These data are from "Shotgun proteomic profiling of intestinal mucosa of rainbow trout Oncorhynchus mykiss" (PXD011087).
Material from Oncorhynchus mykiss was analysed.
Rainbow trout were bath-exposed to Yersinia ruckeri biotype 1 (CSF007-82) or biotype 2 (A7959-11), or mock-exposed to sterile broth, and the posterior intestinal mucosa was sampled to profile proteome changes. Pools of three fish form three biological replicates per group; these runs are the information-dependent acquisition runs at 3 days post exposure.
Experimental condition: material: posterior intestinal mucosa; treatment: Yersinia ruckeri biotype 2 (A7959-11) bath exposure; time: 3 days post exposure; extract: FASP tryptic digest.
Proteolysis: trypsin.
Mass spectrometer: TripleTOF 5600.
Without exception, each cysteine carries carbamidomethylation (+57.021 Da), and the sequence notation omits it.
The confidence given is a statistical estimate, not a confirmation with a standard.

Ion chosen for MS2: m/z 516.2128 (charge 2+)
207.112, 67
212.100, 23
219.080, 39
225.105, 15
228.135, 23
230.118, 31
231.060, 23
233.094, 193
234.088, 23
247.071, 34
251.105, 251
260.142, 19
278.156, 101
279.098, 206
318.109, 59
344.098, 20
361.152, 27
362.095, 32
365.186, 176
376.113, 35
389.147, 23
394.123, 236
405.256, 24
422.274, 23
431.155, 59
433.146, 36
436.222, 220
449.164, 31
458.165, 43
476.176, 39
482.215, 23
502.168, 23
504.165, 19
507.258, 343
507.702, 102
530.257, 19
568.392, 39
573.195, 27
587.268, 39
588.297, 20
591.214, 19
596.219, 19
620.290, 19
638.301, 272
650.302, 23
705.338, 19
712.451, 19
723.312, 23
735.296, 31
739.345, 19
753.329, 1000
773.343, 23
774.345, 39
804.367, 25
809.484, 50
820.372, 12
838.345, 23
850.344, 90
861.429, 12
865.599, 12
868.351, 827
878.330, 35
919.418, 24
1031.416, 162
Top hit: YDDMAASMK, probability 90% or YDDMASAMK, probability 5%
Precursor mass error: +1.0 ppm
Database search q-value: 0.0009
Precursor neutral mass: 1030.411 Da
Order taken from the database: M8-K9
Assigned peaks, taking the likeliest candidate:
753.329 → y7+
868.351 → y8+
507.258 → y5+
638.301 → y6+
251.105 → a2+
394.123 → b3+
436.222 → y4+
279.098 → b2+
365.186 → y3+
1031.416 → precursor+
507.702 → precursor-NH3++
278.156 → y2+
850.344 → y8-H2O+
318.109 → internal DMA
219.080 → internal SM
376.113 → b3-H2O+
361.152 → internal MAAS
389.147 → internal DMAA
231.060 → internal DD
260.142 → y2-H2O+
620.290 → y6-H2O+